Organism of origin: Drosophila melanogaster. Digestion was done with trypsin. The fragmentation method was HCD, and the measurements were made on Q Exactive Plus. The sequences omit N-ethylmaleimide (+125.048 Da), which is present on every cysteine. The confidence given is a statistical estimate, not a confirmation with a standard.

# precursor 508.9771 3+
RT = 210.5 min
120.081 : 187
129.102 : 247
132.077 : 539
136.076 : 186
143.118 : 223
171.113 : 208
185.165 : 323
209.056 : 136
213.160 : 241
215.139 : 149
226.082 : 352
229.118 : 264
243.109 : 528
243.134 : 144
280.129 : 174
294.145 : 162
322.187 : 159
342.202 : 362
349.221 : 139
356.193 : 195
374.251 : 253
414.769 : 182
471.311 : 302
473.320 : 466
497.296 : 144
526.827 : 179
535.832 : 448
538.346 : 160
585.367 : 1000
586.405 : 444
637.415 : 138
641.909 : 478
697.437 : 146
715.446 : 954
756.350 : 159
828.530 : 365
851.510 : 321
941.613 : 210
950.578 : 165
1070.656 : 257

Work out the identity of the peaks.
mz,ion
374.251,y3 +ARK
473.320,y4 +V
586.405,y5 +I
715.446,y6 +E
828.530,y7 +I
414.769,y7^2
941.613,y8 +L
471.311,y8^2
1070.656,y9 +E
535.832,y9^2
585.367,y10^2 +V
641.909,y11^2 +I
243.109,b2 +NQ
356.193,b3 +I
129.102,y1-18
697.437,y6-18
349.221,y6-18^2
526.827,y9-18^2
226.082,b2-17
185.165,int(IV-28)
213.160,int(IV)
215.139,int(EL-28)
229.118,int(VE)
243.134,int(EL)
342.202,int(IVE)

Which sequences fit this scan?
NQIVELIEIVARK (confidence 0.99)
Further peaks fit a co-eluting peptide: VAEYLVDVVLHIR, charge 3, m/z 509.30; its peaks: b2 171.113, y4 538.346, y5 637.415, y7 851.510, y8 950.578